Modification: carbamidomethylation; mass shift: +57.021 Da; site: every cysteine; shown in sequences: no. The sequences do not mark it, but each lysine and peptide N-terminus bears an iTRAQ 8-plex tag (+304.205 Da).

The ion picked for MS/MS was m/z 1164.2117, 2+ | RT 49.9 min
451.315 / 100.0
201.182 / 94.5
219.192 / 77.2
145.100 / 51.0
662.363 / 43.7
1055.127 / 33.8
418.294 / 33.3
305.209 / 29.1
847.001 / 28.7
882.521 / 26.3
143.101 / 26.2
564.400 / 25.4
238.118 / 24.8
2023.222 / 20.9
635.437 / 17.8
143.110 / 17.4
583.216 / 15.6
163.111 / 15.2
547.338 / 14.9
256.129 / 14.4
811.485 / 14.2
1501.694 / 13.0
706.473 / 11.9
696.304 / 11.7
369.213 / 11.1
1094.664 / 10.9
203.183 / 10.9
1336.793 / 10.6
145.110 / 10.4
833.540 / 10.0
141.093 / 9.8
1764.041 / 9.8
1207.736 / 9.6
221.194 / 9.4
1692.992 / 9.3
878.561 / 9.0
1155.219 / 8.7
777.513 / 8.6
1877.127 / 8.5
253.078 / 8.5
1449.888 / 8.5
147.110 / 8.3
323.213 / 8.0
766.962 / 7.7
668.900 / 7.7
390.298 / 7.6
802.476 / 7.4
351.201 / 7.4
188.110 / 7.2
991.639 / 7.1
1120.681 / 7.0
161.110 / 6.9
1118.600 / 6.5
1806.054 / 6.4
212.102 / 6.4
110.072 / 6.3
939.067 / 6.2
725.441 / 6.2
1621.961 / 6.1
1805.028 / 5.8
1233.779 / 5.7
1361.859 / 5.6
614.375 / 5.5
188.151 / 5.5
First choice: LEDKLELTAAAIK (secure, 99%)
Mods: only the fixed ones
Bonds covered: 12 of 12
Source protein: Putative collagen alpha-1(V) chain isoform X2 (C7M84_023331, A0A3R7MIH1)
Protein positions: 198-210
Protein's organism: Penaeus vannamei
Order taken from the database: none
Fragment assignments:
m/z 451.315: y1
m/z 564.400: y2
m/z 635.437: y3
m/z 706.473: y4
m/z 777.513: y5
m/z 878.561: y6
m/z 991.639: y7
m/z 1120.681: y8
m/z 1233.779: y9
m/z 833.540: y10^2
m/z 418.294: b1
m/z 547.338: b2
m/z 662.363: b3
m/z 1094.664: b4
m/z 1207.736: b5
m/z 1336.793: b6
m/z 668.900: b6^2
m/z 1449.888: b7
m/z 725.441: b7^2
m/z 1621.961: b9
m/z 811.485: b9^2
m/z 1692.992: b10
m/z 847.001: b10^2
m/z 1764.041: b11
m/z 882.521: b11^2
m/z 1877.127: b12
m/z 939.067: b12^2
m/z 766.962: b8-18^2
m/z 802.476: b9-18^2
m/z 390.298: a1
m/z 1155.219: parent-18^2

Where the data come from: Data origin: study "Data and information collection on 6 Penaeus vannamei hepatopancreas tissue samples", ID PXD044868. Organism(s): Penaeus vannamei. Recorded for this sample: material: hepatopancreas; treatment: white spot syndrome virus infection; time: 12 h post infection. Proteolysis was carried out with trypsin. These spectra were measured on Q Exactive HF.